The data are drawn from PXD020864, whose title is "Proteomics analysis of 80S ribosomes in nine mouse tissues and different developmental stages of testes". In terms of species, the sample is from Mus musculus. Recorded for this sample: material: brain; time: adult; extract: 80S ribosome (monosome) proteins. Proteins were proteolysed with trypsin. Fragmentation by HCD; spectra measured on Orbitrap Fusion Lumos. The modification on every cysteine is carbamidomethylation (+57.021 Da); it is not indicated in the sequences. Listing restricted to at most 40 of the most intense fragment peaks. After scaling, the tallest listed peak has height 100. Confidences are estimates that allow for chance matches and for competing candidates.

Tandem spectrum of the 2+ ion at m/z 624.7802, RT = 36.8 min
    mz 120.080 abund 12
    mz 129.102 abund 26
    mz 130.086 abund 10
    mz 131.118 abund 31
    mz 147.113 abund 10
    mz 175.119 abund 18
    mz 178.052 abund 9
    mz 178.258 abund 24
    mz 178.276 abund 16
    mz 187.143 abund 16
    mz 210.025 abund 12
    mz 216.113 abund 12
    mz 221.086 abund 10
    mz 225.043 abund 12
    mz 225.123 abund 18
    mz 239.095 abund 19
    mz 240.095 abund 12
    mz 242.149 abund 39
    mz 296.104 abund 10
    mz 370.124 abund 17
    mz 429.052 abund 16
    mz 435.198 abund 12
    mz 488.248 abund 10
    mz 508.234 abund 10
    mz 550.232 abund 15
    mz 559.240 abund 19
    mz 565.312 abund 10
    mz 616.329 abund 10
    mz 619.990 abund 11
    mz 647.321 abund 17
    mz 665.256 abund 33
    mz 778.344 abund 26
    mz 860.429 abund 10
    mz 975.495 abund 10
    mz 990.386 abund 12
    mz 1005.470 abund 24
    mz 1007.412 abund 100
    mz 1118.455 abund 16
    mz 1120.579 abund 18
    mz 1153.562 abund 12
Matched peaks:
175.119 → y1 +R
435.198 → y3 +ME
550.232 → y4 +D
665.256 → y5 +D
778.344 → y6 +L
1007.412 → y8 +ND
242.149 → b2 +LQ
990.386 → y8-NH3
1118.455 → y9-NH3
559.240 → y9-H2O++
225.123 → b2-NH3
Proposed peptides:
1. LQNDLDDMER (99%)
Mods: none | Calculated mass: 1247.5452 Da | Intensity explained: 42% | Bonds covered: 6 of 9 | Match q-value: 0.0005 | Protein match: Coiled-coil domain-containing protein 136 (Ccdc136, Q3TVA9) | Protein positions: 176-185 | Species: Mus musculus | Order not fixed by the main ion series: L1-Q2, N3-D4, M8-E9